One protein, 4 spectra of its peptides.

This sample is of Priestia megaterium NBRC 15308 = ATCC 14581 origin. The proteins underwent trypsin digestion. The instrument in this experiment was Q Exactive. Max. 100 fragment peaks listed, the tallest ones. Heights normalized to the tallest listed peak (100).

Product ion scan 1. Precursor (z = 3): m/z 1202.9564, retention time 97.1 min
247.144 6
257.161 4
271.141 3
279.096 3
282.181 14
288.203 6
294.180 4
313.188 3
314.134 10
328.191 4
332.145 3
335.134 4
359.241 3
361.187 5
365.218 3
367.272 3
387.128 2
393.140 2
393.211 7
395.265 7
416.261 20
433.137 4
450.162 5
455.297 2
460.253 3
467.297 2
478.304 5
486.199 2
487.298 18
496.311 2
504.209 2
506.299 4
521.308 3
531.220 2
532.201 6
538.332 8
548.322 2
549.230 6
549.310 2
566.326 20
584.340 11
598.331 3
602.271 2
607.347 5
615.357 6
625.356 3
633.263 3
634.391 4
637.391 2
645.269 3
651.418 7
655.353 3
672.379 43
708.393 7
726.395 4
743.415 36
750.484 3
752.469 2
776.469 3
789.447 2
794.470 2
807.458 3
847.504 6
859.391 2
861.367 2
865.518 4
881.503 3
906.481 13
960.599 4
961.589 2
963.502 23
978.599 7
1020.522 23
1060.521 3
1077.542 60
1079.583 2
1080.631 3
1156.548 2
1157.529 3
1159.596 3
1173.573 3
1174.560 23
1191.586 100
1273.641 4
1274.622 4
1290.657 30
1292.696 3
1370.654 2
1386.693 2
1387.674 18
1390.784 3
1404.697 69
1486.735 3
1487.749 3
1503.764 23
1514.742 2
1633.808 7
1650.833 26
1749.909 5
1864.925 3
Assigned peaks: 247.144 VF internal | 257.161 KQ internal | 271.141 VGN internal | 279.096 YD internal | 282.181 PLA internal | 288.203 y2 | 313.188 VNV internal | 314.134 TET-H2O internal | 332.145 TET internal | 335.134 GNY internal | 359.241 y3 | 361.187 FVN internal | 393.140 NYD internal | 395.265 PLAL internal | 416.261 y4 | 450.162 GNYD internal | 455.297 VVKQ internal | 460.253 VFVN internal | 467.297 KQPL internal | 487.298 y5 | 496.311 PLALT internal | 566.326 b5-H2O | 584.340 b5 | 598.331 y6-NH3 | 615.357 y6 | 625.356 PLALTE internal | 655.353 y7-NH3 | 672.379 y7 | 726.395 y8-NH3 | 743.415 y8 | 776.469 b7-H2O | 794.470 b7 | 847.504 b8-H2O | 865.518 b8 | 906.481 y9 | 963.502 y10 | 978.599 b9 | 1020.522 y11 | 1060.521 y12-NH3 | 1077.542 y12 | 1174.560 y13-NH3 | 1191.586 y13 | 1290.657 y14 | 1387.674 y15-NH3 | 1390.784 b13-H2O | 1404.697 y15 | 1486.735 y16-NH3 | 1487.749 b29-H2O++ | 1503.764 y16 | 1633.808 y17-NH3 | 1650.833 y17 | 1749.909 y18 | 1864.925 y19
Best candidate: EVVKQPLALTETVGNYDVFVNVNGGGYAGQAGAIR 99%

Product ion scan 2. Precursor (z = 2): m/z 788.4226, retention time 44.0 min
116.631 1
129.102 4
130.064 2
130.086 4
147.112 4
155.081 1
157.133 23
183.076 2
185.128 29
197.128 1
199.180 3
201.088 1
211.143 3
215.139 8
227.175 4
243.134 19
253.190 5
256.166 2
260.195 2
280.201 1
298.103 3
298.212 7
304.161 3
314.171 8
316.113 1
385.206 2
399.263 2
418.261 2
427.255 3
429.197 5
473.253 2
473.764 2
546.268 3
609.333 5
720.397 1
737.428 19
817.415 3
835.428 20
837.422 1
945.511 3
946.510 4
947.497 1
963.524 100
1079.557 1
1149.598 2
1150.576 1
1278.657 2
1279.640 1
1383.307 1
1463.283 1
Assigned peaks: 129.102 y1-H2O | 130.086 y1-NH3 | 147.112 y1 | 157.133 a2 | 183.076 EA-H2O internal | 185.128 b2 | 197.128 TL-H2O internal | 199.180 LL-CO internal | 201.088 EA internal | 215.139 TL internal | 227.175 LL internal | 243.134 LE internal | 260.195 y2 | 280.201 b3-H2O | 298.103 EAD-H2O internal | 298.212 b3 | 314.171 LEA internal | 316.113 EAD internal | 418.261 y4 | 427.255 b4 | 429.197 LEAD internal | 546.268 PEYR internal | 720.397 y6-NH3 | 737.428 y6 | 945.511 y8-H2O | 963.524 y8 | 1149.598 y10
Best candidate: ALLEADPEYRGTLK 99%

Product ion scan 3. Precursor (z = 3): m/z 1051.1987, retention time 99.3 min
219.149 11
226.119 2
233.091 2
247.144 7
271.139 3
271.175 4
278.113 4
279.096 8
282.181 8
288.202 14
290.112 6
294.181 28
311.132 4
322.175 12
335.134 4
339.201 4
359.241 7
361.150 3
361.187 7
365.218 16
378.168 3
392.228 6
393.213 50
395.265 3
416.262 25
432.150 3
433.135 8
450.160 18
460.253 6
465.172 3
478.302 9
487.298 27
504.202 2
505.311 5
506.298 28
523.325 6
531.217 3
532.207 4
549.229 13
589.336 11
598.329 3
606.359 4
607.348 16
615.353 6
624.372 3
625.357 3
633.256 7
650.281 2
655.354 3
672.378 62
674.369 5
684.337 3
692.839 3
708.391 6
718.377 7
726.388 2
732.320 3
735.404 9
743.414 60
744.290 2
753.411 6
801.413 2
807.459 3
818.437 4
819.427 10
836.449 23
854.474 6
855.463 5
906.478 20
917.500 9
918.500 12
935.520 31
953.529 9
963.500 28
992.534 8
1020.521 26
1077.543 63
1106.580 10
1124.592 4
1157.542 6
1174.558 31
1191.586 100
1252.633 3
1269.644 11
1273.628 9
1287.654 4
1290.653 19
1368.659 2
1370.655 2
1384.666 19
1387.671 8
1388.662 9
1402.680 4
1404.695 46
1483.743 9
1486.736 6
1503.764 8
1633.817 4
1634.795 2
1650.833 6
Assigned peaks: 219.149 VF-CO internal | 226.119 b2 | 247.144 VF internal | 271.139 VGN internal | 271.175 y2-NH3 | 278.113 NY internal | 279.096 YD internal | 282.181 PLA internal | 288.202 y2 | 322.175 b3-NH3 | 335.134 GNY internal | 339.201 b3 | 359.241 y3 | 361.187 FVN internal | 378.168 YDV internal | 392.228 b4-H2O | 393.213 b4-NH3 | 395.265 PLAL internal | 416.262 y4 | 450.160 GNYD internal | 460.253 VFVN internal | 487.298 y5 | 505.311 b5-H2O | 506.298 b5-NH3 | 523.325 b5 | 598.329 y6-NH3 | 606.359 b6-H2O | 607.348 b6-NH3 | 615.353 y6 | 624.372 b6 | 625.357 PLALTE internal | 655.354 y7-NH3 | 672.378 y7 | 726.388 y8-NH3 | 735.404 b7-H2O | 743.414 y8 | 753.411 b7 | 836.449 b8-H2O | 906.478 y9 | 935.520 b9-H2O | 953.529 b9 | 963.500 y10 | 992.534 b10-H2O | 1020.521 y11 | 1077.543 y12 | 1106.580 b11-H2O | 1124.592 b11 | 1174.558 y13-NH3 | 1191.586 y13 | 1269.644 b12-H2O | 1273.628 y14-NH3 | 1287.654 b12 | 1290.653 y14 | 1384.666 b13-H2O | 1387.671 y15-NH3 | 1402.680 b13 | 1404.695 y15 | 1483.743 b14-H2O | 1486.736 y16-NH3 | 1503.764 y16 | 1633.817 y17-NH3 | 1650.833 y17
Best candidate: QPLALTETVGNYDVFVNVNGGGYAGQAGAIR 99%

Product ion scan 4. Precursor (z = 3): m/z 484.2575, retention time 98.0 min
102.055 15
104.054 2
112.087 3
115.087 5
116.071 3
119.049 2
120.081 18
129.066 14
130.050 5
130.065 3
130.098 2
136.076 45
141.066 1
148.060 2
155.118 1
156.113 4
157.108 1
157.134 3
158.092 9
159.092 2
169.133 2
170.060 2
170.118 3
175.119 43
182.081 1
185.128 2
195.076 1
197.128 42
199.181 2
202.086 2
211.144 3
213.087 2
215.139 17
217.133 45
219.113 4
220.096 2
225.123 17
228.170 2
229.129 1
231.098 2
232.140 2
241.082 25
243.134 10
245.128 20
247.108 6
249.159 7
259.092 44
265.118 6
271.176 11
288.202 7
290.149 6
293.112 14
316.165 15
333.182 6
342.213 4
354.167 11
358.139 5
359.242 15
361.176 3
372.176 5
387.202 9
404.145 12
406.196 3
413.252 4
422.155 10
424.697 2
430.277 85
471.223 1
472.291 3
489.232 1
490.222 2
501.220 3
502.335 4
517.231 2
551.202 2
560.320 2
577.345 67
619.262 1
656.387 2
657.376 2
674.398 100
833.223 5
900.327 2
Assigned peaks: 102.055 a1 | 112.087 imm. R-NH3 | 120.081 imm. F | 136.076 imm. Y | 157.108 y1-H2O | 157.134 AL-CO internal | 158.092 y1-NH3 | 175.119 y1 | 185.128 AL internal | 211.144 IP internal | 215.139 a2 | 217.133 PF-CO internal | 219.113 FA internal | 225.123 b2-H2O | 231.098 EE-CO internal | 241.082 EE-H2O internal | 243.134 b2 | 245.128 PF internal | 259.092 EE internal | 265.118 EY-CO internal | 271.176 y2-NH3 | 288.202 y2 | 290.149 FAA internal | 293.112 EY internal | 316.165 PFA internal | 342.213 y3-NH3 | 354.167 b3-H2O | 359.242 y3 | 372.176 b3 | 387.202 PFAA internal | 404.145 EEY-H2O internal | 406.196 EYI internal | 413.252 y4-NH3 | 422.155 EEY internal | 430.277 y4 | 501.220 b4 | 560.320 y5-NH3 | 577.345 y5 | 657.376 y6-NH3 | 674.398 y6
Best candidate: EIEEYIPFAALR 99%

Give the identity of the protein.
Small ribosomal subunit protein uS9 (rpsI, A0A0B6AKJ8).

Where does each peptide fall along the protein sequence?
EIEEYIPFAALR (34-45), EVVKQPLALTETVGNYDVFVNVNGGGYAGQAGAIR (46-80), QPLALTETVGNYDVFVNVNGGGYAGQAGAIR (50-80), ALLEADPEYRGTLK (86-99).

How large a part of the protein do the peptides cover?
Covered residues: 61/130 (47%).